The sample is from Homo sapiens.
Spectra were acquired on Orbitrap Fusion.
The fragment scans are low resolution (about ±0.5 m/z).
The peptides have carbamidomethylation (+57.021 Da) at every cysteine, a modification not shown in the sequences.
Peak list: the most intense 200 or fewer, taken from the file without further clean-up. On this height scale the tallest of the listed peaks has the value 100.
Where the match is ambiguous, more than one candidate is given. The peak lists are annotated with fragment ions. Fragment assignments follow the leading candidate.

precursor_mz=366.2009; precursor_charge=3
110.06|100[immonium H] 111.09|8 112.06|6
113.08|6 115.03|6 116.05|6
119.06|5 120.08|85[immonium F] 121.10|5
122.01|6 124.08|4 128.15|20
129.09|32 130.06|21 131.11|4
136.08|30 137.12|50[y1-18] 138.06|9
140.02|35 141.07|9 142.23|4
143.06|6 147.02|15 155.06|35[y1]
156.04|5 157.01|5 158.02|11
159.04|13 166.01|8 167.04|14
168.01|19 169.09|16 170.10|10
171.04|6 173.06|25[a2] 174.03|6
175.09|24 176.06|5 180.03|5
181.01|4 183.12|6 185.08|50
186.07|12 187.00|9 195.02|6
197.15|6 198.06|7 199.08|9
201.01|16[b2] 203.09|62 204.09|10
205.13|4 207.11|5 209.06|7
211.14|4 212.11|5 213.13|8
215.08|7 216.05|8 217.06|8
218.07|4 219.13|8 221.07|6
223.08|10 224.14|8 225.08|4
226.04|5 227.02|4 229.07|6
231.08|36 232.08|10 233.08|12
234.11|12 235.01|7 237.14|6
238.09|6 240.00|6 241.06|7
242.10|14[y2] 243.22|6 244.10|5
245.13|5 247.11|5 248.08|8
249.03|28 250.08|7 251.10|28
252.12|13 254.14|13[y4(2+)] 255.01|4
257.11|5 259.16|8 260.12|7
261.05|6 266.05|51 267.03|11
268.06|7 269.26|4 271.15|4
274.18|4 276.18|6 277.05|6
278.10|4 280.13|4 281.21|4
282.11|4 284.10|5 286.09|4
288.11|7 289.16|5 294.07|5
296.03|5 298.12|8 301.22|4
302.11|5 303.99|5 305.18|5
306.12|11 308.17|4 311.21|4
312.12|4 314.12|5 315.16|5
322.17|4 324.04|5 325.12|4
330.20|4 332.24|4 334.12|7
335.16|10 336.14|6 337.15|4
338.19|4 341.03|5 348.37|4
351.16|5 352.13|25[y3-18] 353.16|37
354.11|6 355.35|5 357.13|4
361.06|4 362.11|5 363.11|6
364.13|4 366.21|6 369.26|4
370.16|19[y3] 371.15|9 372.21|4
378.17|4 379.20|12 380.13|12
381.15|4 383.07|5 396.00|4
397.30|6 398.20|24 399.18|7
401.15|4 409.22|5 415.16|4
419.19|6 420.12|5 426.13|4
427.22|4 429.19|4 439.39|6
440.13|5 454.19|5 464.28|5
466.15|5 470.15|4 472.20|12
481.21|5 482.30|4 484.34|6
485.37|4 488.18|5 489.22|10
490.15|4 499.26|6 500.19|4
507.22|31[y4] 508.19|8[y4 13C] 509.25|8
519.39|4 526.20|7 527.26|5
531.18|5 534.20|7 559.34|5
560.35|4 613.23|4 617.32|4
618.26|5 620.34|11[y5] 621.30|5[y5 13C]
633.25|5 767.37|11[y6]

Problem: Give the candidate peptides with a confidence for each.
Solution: VTEFLHQSK[Label:13C(6)15N(2)] (prob. 99%)

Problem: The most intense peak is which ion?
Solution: m/z 110.06 is identified as immonium H, representing the immonium ion of histidine.